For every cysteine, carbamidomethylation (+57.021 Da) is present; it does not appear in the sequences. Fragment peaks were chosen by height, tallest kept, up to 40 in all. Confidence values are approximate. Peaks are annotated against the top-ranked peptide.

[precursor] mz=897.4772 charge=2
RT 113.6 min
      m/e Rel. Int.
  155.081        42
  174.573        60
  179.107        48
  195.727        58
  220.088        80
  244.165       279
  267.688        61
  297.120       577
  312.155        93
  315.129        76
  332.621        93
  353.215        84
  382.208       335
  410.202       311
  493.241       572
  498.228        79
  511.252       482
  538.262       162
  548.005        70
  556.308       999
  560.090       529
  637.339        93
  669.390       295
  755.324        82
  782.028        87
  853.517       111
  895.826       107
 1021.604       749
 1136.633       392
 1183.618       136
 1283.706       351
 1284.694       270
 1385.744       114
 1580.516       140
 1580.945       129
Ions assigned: a2 (155.08), y2 (244.17), b3 (297.12), a4 (382.21), b4 (410.20), b5-H2O (493.24), b5 (511.25), y6 (556.31), y7 (669.39), y9 (853.52), y11 (1021.60), y12 (1136.63), y13 (1283.71)
Plausible peptides: {"[Gln->pyro-Glu]-QANLTFDPAALLPGASPK": 0.99}
Monoisotopic mass: 1792.9359 Da; Explained intensity: 67%; Backbone bonds with an ion: 9 of 17; Organism: Homo sapiens; Neutral mass: 1792.940 Da; Residues the ladder does not order: Q1-N3, P8-A9, A10-L11, P13-S16, P17-K18

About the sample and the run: Biological source: Homo sapiens. The sample: strain: NB4; material: cells; medium: RPMI-1640; method: label-free nanoLC-MS/MS, Q Exactive, Top10 HCD. Peptide fragmentation: HCD.